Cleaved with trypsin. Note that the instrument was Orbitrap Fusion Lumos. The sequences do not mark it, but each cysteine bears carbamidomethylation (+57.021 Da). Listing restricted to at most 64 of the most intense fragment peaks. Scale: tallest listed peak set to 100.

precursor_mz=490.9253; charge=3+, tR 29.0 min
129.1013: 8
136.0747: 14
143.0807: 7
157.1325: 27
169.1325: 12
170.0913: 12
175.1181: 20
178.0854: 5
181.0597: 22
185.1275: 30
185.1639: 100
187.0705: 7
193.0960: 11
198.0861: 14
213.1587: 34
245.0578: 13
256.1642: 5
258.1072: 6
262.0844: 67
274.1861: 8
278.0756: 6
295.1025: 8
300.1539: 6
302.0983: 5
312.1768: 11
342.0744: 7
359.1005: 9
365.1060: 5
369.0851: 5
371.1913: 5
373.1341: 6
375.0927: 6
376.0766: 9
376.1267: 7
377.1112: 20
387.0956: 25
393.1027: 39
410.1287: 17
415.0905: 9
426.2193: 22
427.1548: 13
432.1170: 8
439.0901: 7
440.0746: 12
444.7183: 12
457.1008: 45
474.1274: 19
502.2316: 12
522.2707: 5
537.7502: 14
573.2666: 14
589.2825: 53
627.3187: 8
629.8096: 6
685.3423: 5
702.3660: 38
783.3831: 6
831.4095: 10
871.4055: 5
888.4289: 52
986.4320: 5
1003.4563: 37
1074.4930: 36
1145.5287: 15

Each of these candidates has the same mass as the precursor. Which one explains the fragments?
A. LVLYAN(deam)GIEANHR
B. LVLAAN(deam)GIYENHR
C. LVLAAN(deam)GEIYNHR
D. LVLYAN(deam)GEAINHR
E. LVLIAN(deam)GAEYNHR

C, i.e. LVLAAN(deam)GEIYNHR. b and y ions with a match: 7 for A, 14 for B, 16 for C, 7 for D and 8 for E.

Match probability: 99%
Peak annotations: imm Y (136.07), int. AA (143.08), int. LA-CO (157.13), y1 (175.12), int. LA (185.13), a2 (185.16), int. AN(deam) (187.07), b2 (213.16), int. LAA (256.16), int. AAN(deam) (258.11), int. GEI (300.15), int. N(deam)GE (302.10), y2 (312.18), int. LAAN(deam) (371.19), int. AN(deam)GE (373.13), y3 (426.22), y7++ (444.72), y8++ (502.23), y9++ (537.75), y10++ (573.27), y4 (589.28), y11++ (629.81), y5-NH3 (685.34), y5 (702.37), y6 (831.41), y7-NH3 (871.41), y7 (888.43), y8-NH3 (986.43), y8 (1003.46), y9 (1074.49), y10 (1145.53)